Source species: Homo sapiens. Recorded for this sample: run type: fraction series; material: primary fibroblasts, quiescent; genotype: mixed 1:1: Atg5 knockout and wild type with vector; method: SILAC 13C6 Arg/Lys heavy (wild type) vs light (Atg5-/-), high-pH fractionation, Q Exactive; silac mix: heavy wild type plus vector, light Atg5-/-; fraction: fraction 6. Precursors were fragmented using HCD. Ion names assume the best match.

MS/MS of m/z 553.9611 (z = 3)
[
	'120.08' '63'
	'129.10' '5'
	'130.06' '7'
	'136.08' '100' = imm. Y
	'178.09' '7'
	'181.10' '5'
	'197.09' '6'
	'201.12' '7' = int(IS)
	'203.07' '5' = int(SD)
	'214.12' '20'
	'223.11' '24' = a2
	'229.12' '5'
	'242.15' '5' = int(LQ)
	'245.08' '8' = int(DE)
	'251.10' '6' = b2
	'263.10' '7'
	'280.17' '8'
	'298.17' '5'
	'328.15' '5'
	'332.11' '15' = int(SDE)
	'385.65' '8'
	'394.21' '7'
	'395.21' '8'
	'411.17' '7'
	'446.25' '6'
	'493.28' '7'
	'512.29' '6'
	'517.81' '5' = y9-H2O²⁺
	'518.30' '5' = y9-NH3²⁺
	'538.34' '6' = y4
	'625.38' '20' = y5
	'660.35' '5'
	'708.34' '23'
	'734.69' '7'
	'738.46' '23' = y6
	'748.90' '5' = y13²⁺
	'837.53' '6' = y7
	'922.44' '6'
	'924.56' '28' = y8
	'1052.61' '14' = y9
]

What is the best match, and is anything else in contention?
YSDELQSVISHLLR
Estimated confidence: very strong
Alternative assignments: none in contention

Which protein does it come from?
Sorting nexin-4 (SNX4, O95219), residues 226 to 239.